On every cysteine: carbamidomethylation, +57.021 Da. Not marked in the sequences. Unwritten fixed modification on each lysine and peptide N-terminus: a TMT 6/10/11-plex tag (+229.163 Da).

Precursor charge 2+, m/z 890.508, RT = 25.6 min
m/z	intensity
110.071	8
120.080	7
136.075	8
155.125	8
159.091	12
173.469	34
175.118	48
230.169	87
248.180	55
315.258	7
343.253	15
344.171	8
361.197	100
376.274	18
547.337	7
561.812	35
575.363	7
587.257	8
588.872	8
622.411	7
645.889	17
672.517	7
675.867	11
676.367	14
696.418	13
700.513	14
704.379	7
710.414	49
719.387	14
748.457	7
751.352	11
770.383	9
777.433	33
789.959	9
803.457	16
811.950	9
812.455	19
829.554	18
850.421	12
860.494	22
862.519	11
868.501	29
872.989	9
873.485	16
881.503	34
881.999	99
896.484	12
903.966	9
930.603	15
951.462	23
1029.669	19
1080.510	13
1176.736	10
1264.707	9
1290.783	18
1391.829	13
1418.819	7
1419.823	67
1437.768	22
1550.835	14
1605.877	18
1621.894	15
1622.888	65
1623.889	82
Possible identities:
#1 LKETVFNEWR (prob. 99%)
Formula: C77[13C]8H132N18[15N]2O21
Matched intensity: 55%
Backbone bonds with an ion: 9 of 9
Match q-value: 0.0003
Interpreted peaks: [(361.197, "y2"), (881.999, "parent-NH3++"), (230.169, "intact tag"), (1419.823, "b8"), (710.414, "b8++"), (175.118, "y1"), (881.503, "parent-H2O++"), (951.462, "y7"), (1437.768, "y9"), (1029.669, "b5"), (829.554, "b3"), (1290.783, "b7"), (645.889, "b7++"), (803.457, "b9++"), (343.253, "b1"), (930.603, "b4"), (719.387, "y9++"), (700.513, "b2"), (1080.510, "y8"), (1391.829, "a8"), (159.091, "imm(W)"), (850.421, "y6"), (751.352, "y5"), (1176.736, "b6"), (588.872, "b6++"), (344.171, "y2-NH3"), (587.257, "y4-NH3"), (315.258, "a1"), (120.080, "imm(F)"), (672.517, "a2")]

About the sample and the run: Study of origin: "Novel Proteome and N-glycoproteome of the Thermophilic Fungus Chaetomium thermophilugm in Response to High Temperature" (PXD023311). Species sampled: Thermochaetoides thermophila. Recorded for this sample: strain: CGMCC 3.17990; material: mycelium; medium: CCM medium; time: 3 days growth; temperature: 30, 50 and 55 °C mixed in one TMT set; fraction: 17. The enzyme used for digestion was trypsin. Fragmentation by HCD; spectra measured on Q Exactive Plus.